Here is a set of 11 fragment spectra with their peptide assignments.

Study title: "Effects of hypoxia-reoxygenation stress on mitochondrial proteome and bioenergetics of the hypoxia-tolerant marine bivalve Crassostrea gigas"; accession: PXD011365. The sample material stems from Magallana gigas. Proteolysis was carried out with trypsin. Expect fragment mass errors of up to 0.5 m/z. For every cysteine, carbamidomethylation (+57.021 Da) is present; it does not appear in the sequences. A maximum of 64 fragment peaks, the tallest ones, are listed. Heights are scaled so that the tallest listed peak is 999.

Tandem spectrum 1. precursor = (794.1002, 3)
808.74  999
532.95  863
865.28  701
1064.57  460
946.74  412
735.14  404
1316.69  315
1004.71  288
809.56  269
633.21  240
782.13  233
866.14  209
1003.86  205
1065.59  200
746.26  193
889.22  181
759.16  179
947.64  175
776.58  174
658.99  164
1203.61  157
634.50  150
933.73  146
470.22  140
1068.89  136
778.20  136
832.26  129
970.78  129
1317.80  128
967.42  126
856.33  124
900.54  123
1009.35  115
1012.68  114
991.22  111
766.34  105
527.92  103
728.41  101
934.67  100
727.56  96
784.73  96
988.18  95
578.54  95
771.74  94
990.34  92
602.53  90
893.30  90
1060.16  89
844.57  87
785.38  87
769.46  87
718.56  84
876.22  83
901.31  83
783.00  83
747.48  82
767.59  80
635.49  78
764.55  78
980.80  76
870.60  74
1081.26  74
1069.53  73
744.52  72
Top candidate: LDLVYNPLGAFLPPPQGQLAEK - fairly high, 90%
Cleavages seen: 7 of 21; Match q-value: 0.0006; Residues whose order the peaks leave open: L1-V4, P7-F11, P15-K22
Annotation: [(532.95, "y10++"), (602.53, "b11++"), (658.99, "b12++"), (832.26, "y16++"), (870.60, "y8+"), (889.22, "y17++"), (967.42, "y9+"), (970.78, "y18++"), (1064.57, "y10+"), (1065.59, "y10+ isotope"), (1203.61, "b11+"), (1316.69, "b12+"), (1317.80, "b12+ isotope")]

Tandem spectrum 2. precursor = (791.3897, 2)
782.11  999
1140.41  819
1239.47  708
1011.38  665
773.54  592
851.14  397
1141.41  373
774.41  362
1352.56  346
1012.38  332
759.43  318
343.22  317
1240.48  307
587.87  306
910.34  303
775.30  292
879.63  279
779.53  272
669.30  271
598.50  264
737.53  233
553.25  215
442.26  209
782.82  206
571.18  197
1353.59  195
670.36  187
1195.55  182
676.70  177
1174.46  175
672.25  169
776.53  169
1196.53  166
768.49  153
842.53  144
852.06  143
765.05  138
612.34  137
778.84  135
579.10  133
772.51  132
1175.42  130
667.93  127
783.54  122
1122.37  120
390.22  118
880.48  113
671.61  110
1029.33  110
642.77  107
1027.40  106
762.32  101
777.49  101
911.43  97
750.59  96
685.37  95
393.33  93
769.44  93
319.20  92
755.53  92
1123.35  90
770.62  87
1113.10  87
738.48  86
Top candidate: TQIVETNNEYATAK - high, 99%
Cleavages seen: 8 of 13; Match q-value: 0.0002; Residues whose order the peaks leave open: T1-Q2, N7-E9, T12-K14
Annotation: [(319.20, "y3+"), (343.22, "b3+"), (390.22, "y4+"), (442.26, "b4+"), (553.25, "y5+ or b5-H2O+"), (571.18, "b5+"), (672.25, "b6+"), (782.11, "parent-H2O++"), (910.34, "y8+"), (911.43, "y8+ isotope"), (1011.38, "y9+"), (1012.38, "y9+ isotope"), (1029.33, "b9+"), (1140.41, "y10+"), (1141.41, "y10+ isotope"), (1174.46, "b10-H2O+"), (1239.47, "y11+"), (1240.48, "y11+ isotope"), (1352.56, "y12+"), (1353.59, "y12+ isotope")]

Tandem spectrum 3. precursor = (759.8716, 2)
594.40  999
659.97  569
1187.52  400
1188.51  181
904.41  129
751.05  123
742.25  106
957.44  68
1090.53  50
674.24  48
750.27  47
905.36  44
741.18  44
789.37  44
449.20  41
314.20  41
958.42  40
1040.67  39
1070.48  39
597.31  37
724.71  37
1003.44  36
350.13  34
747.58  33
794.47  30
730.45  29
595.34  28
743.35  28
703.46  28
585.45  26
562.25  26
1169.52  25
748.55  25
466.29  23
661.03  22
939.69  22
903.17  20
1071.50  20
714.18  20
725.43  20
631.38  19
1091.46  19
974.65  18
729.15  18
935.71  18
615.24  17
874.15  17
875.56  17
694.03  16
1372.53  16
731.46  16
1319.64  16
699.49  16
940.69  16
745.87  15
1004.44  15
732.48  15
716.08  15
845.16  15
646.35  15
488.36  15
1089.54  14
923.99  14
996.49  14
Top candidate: LSMPSVDDGEDLLK - high, 99%
Cleavages seen: 7 of 13; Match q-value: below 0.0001; Residues whose order the peaks leave open: S5-V6, G9-K14
Annotation: [(314.20, "b3-H2O+"), (594.40, "y11++"), (597.31, "b6-H2O+"), (659.97, "y12++"), (674.24, "y6+"), (703.46, "y13++"), (730.45, "b7+"), (731.46, "b7+ isotope"), (751.05, "parent-H2O++"), (789.37, "y7+"), (904.41, "y8+"), (905.36, "y8+ isotope"), (1090.53, "y10+"), (1091.46, "y10+ isotope"), (1169.52, "y11-H2O+"), (1187.52, "y11+"), (1188.51, "y11+ isotope")]

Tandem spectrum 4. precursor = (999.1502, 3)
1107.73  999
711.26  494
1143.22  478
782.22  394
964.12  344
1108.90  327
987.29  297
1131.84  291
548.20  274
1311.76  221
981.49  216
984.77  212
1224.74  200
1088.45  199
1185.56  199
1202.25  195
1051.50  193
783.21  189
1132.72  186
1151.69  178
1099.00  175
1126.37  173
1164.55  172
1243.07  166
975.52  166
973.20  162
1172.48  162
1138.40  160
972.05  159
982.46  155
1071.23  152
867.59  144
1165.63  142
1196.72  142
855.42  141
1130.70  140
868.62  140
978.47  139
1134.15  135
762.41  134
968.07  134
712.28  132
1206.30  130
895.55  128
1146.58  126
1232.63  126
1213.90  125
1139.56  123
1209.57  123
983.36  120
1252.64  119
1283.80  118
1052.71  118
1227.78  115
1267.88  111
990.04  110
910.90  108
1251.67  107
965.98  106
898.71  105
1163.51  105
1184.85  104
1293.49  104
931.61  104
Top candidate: QIGIVSQEPVLFDCSIAENIAYGDNSR - fairly high, 90%
Cleavages seen: 10 of 26; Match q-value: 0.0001; Residues whose order the peaks leave open: Q1-V5, S6-E8, P9-V10, D13-I16, E18-I20, G23-R27
Annotation: [(548.20, "y5+"), (711.26, "y6+"), (712.28, "y6+ isotope"), (782.22, "y7+"), (783.21, "y7+ isotope"), (855.42, "b8+"), (964.12, "y17-H2O++"), (1051.50, "b10+"), (1071.23, "y19++"), (1107.73, "b20++"), (1138.40, "y10+"), (1139.56, "y10+ isotope"), (1143.22, "b21++"), (1146.58, "b11-H2O+"), (1164.55, "b11+"), (1165.63, "b11+ isotope"), (1209.57, "y11+"), (1224.74, "b22++"), (1243.07, "y22++"), (1311.76, "b12+")]

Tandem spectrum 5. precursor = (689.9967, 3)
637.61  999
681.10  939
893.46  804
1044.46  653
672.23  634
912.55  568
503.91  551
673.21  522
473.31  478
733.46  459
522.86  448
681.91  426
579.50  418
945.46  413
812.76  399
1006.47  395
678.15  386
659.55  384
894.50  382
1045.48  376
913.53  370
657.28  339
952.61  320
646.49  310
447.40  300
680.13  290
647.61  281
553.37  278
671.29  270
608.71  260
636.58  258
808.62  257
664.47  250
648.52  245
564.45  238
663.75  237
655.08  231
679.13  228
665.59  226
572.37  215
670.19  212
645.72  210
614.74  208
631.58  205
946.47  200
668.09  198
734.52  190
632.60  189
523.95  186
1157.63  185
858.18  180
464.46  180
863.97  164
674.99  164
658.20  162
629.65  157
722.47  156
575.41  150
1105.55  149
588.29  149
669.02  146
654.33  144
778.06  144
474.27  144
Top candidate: EPQGNNHSVVICSEEQLK - fairly high, 90%
Cleavages seen: 4 of 17; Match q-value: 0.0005; Residues whose order the peaks leave open: E1-V9, S13-K18
Annotation: [(447.40, "y7++"), (503.91, "y8++"), (553.37, "y9++ or y14+++"), (588.29, "b11++"), (646.49, "y5+ or y11++"), (733.46, "y6+"), (734.52, "y6+ isotope"), (893.46, "y7+"), (894.50, "y7+ isotope"), (1006.47, "y8+"), (1105.55, "y9+"), (1157.63, "b11-H2O+")]

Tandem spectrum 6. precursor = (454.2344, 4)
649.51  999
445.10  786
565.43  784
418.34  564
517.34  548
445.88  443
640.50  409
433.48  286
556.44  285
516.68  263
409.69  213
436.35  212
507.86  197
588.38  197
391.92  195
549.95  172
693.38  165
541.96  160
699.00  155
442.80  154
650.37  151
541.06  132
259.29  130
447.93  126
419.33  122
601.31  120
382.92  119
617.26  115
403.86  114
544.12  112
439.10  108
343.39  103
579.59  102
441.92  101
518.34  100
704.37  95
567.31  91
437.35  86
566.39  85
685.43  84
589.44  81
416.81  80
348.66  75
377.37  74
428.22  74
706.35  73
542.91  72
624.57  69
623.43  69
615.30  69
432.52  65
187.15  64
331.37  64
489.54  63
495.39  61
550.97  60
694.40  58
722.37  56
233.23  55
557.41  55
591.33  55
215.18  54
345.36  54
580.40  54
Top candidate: EGKKEDSEEPPAVSIAK - high, 99%
Cleavages seen: 7 of 16; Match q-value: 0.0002; Residues whose order the peaks leave open: E1-G2, K3-E9, I15-K17
Annotation: [(187.15, "b2+"), (331.37, "y3+"), (343.39, "y7++"), (391.92, "y8++"), (418.34, "y4+"), (419.33, "y4+ isotope"), (516.68, "b9++"), (517.34, "y5+"), (518.34, "y5+ isotope"), (565.43, "b10++"), (588.38, "y6+"), (589.44, "y6+ isotope"), (640.50, "b12-H2O++"), (649.51, "b12++"), (685.43, "y7+"), (699.00, "b13++")]

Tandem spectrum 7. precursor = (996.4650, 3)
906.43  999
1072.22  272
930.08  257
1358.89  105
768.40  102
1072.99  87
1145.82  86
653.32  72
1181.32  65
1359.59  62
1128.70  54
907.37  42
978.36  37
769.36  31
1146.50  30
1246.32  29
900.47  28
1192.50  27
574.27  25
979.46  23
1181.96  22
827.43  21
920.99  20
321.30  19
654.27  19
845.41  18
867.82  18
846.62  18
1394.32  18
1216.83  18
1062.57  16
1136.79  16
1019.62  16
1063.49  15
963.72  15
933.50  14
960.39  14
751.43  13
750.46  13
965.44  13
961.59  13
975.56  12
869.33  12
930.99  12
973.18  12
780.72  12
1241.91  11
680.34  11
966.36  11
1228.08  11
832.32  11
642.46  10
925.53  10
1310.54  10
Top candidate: SLAPEEAFPGFQDFDVQHYYLSSPSR - fairly high, 90%
Cleavages seen: 6 of 25; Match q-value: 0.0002; Residues whose order the peaks leave open: S1-L2, P4-E6, P9-F11, Q12-R26
Annotation: [(827.43, "b8-H2O+"), (906.43, "y23+++"), (930.08, "y24+++"), (1072.22, "y18++"), (1128.70, "b11-H2O+"), (1145.82, "y19++"), (1146.50, "b11+"), (1181.32, "y20++"), (1358.89, "y23++")]

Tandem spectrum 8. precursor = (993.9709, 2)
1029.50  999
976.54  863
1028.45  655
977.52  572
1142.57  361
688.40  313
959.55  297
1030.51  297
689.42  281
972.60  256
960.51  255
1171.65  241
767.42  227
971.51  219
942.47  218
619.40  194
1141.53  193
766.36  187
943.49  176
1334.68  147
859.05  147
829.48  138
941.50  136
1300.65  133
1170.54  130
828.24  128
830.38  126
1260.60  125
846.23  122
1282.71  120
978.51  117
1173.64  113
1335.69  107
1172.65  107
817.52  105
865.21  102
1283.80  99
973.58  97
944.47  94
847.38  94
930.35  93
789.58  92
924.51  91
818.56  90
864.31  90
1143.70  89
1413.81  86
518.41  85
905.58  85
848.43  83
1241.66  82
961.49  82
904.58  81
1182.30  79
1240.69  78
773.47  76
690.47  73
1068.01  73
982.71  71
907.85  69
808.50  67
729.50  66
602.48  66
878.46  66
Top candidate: EMINSGDVLGPWPEEWK - fairly high, 90%
Cleavages seen: 5 of 16; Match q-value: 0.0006; Residues whose order the peaks leave open: E1-D7, P11-W12, P13-K17
Annotation: [(688.40, "y5+"), (729.50, "b7-H2O+"), (846.23, "b8+"), (941.50, "b9-H2O+"), (942.47, "b9-NH3+"), (959.55, "b9+"), (971.51, "y7+"), (1028.45, "y8+"), (1141.53, "y9+"), (1240.69, "y10+"), (1282.71, "b12-NH3+"), (1283.80, "b12-NH3+ isotope")]

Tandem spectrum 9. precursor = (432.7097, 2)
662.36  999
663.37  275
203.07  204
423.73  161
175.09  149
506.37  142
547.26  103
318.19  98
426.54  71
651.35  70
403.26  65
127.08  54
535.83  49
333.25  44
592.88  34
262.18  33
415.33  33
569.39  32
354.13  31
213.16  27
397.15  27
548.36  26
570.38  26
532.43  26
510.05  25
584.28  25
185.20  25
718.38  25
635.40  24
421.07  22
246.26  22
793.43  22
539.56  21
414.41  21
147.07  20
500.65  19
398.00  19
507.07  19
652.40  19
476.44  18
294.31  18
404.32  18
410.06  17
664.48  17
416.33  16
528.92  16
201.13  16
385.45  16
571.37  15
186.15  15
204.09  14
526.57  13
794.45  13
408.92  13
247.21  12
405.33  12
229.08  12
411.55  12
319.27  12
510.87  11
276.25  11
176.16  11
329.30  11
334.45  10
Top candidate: AMDITADK - high, 99%
Cleavages seen: 6 of 7; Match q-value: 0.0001; Residues whose order the peaks leave open: I4-T5
Annotation: [(147.07, "y1+"), (175.09, "a2+"), (185.20, "b2-H2O+"), (203.07, "b2+"), (262.18, "y2+"), (318.19, "b3+"), (333.25, "y3+"), (403.26, "a4+"), (423.73, "parent-H2O++"), (547.26, "y5+"), (548.36, "y5+ isotope"), (662.36, "y6+"), (663.37, "y6+ isotope"), (718.38, "b7+"), (793.43, "y7+"), (794.45, "y7+ isotope")]

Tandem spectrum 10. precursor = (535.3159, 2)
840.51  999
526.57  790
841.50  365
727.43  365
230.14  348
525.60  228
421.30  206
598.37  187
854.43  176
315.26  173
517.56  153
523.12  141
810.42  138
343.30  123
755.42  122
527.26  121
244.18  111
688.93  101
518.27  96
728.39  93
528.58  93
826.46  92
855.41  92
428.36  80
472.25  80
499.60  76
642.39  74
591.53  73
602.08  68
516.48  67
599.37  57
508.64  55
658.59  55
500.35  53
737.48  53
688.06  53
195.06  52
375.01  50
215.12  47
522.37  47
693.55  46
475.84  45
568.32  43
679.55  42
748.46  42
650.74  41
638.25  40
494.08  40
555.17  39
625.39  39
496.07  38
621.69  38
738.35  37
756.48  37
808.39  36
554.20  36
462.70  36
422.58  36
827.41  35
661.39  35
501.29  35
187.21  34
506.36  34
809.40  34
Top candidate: TQLEGIIAPK - high, 99%
Cleavages seen: 6 of 9; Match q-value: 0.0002; Residues whose order the peaks leave open: T1-Q2, G5-I6, P9-K10
Annotation: [(230.14, "b2+"), (244.18, "y2+"), (315.26, "y3+ or a3+"), (343.30, "b3+"), (428.36, "y4+"), (472.25, "b4+"), (526.57, "parent-H2O++"), (598.37, "y6+"), (599.37, "y6+ isotope"), (625.39, "b6-NH3+"), (642.39, "b6+"), (727.43, "y7+"), (728.39, "y7+ isotope"), (737.48, "b7-H2O+"), (755.42, "b7+"), (756.48, "b7+ isotope"), (808.39, "b8-H2O+"), (826.46, "b8+"), (827.41, "b8+ isotope"), (840.51, "y8+"), (841.50, "y8+ isotope")]

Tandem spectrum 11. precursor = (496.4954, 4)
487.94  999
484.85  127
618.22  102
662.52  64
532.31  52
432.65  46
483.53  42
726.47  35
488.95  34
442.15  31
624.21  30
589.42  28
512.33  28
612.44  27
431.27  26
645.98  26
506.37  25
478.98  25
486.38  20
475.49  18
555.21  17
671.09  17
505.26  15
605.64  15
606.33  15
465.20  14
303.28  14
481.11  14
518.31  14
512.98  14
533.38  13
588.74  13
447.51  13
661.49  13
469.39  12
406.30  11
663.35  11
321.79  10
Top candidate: ISKEDCDKYALQTQQR - fairly high, 90%
Cleavages seen: 3 of 15; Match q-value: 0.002; Residues whose order the peaks leave open: I1-L11, Q14-R16
Annotation: [(431.27, "y3+"), (484.85, "b12+++"), (532.31, "y4+"), (533.38, "y4+ isotope"), (618.22, "y15-H2O+++"), (662.52, "b11++"), (726.47, "b12++")]